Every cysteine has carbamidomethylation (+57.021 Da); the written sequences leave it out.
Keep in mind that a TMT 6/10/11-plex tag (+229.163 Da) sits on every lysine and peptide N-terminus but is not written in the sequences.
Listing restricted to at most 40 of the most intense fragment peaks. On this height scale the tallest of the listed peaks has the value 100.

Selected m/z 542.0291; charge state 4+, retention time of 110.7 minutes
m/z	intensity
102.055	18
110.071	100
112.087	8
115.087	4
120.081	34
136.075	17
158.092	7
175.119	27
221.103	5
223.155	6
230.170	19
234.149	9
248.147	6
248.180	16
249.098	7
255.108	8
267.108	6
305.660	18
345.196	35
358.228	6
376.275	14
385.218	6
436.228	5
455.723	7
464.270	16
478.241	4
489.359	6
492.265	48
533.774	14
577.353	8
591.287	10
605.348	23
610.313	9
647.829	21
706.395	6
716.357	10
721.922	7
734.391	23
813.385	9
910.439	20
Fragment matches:
ion	m/z
y1 +R	175.119
y7	813.385
y8 +P	910.439
y8++	455.723
y9++ +R	533.774
y10++ +D	591.287
y11++ +L	647.829
y12++ +H	716.357
b1 +D	345.196
b2 +F	492.265
b3 +I	605.348
b4 +E	734.391
b5++ +H	436.228
y1-NH3	158.092
a2	464.270
a3	577.353
a4	706.395
EH-H2O internal	249.098
EH internal	267.108
LDR internal	385.218
imm(E)	102.055
imm(H)	110.071
imm(R-NH3)	112.087
imm(F)	120.081
imm(Y)	136.075
tag ion	230.170
Candidates, best first:
- DFIEHLDRPPGSSYFR (prob. 0.99)
Mods: only the fixed ones
Theoretical neutral mass: 2164.0904 Da
Precursor error: -1.5 ppm
Intensity explained: 81%
Backbone bonds with an ion: 10 of 15
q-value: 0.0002
Taxon: Mus musculus
Measured neutral mass: 2164.087 Da
Order taken from the database: P10-F15

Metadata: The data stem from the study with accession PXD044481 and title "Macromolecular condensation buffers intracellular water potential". The sample was obtained from Mus musculus. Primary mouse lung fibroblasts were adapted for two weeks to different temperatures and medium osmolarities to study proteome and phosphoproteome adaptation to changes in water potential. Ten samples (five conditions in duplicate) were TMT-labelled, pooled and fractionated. The sample: material: primary lung fibroblasts; tmt channels: control, hypoosmotic, hyperosmotic, low temperature, high temperature (duplicates) mixed in one run. Cleavage enzyme: trypsin. Fragmentation: HCD; instrument: Q Exactive.